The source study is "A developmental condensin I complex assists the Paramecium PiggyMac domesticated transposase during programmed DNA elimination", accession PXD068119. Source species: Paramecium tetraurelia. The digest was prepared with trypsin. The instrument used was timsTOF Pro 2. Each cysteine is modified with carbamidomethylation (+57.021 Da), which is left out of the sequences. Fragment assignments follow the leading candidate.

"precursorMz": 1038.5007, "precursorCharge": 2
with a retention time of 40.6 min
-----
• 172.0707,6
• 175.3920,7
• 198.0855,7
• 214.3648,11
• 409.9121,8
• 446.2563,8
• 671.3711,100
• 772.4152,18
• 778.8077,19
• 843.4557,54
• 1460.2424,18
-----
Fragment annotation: 671.3711 -> y6, 843.4557 -> y8, 772.4152 -> y7, 446.2563 -> y4, 198.0855 -> b3-H2O
Proposed peptide: ASGLGDNYQNNVATPQAVEK
Assignment confidence: weak
Other candidates: none found